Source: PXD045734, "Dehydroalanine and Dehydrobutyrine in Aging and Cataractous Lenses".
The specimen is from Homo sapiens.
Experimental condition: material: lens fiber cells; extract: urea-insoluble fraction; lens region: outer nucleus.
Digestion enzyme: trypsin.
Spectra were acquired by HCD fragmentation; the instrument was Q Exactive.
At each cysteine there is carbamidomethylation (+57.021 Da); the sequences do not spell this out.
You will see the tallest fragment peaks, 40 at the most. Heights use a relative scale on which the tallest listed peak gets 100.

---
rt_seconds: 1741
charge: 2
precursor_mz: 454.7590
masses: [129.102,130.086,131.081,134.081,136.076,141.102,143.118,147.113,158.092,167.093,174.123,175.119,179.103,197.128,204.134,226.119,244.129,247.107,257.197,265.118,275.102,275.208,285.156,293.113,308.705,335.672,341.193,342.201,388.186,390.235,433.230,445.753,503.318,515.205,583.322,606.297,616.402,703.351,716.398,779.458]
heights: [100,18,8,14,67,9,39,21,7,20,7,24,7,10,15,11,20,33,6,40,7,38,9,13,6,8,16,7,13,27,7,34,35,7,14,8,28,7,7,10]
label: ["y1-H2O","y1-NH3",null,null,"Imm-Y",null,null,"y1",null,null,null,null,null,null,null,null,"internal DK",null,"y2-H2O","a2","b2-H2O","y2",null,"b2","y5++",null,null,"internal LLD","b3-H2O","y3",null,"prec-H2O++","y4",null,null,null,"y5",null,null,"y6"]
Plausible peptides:
1. Q[Deamidated]YLLDKK (confident, 99%)
PTMs: deamidation on Q1 | Molecular formula: C42H69N9O13 | Calculated monoisotopic mass: 907.5015 Da | Intensity explained: 63% | Cleavages seen: 6 of 6 | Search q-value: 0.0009 | Protein match: Gamma-crystallin S (CRYGS, P22914) | Protein positions: 149-155 | Species: Homo sapiens | Neutral mass: 907.503 Da | Stretches of unproven order: none